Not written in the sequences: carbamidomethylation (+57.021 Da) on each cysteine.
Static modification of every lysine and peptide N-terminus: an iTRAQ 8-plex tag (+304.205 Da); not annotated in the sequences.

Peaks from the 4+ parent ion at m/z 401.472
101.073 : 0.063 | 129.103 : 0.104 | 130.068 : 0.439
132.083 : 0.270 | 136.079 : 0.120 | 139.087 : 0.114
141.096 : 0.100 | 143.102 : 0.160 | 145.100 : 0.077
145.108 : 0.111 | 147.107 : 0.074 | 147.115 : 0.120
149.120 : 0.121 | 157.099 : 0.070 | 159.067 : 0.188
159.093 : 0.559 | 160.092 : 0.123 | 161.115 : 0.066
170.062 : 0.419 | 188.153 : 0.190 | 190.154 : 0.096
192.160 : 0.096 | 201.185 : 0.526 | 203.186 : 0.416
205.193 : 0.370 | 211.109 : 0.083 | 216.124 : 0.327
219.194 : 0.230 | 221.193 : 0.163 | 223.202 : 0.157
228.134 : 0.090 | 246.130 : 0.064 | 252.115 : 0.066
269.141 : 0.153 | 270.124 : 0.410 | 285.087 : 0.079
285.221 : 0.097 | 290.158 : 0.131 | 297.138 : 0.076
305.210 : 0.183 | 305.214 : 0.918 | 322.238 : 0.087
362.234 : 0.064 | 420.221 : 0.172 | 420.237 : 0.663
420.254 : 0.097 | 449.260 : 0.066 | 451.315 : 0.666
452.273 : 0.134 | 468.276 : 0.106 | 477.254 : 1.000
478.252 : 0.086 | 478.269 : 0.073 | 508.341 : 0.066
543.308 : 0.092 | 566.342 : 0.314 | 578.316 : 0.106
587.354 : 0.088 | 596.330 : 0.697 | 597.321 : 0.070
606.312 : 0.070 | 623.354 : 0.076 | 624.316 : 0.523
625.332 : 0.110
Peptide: DGFVQWDK
Posterior probability: 0.95
Modified residues: only the fixed ones
Theoretical neutral mass: 1601.8663 Da
Explained intensity: 36%
Cleavages seen: 4 of 7
Protein: Ig-like domain-containing protein (GPA33, A0ABI7X1Z9)
Species: Felis catus
Observed mass: 1601.859 Da
Order not fixed by the main ion series: F3-W6
Labelled peaks:
451.315 y1
566.342 y2
420.237 b1
477.254 b2
606.312 b3-H2O
449.260 a2
596.330 a3
159.093 W immonium
305.214 intact tag

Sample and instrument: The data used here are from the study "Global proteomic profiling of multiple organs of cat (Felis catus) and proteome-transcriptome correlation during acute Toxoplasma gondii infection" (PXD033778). Material from Felis catus was analysed. Sample conditions: time: 7 days post-infection. enzyme=trypsin. MS instrument: TripleTOF 5600.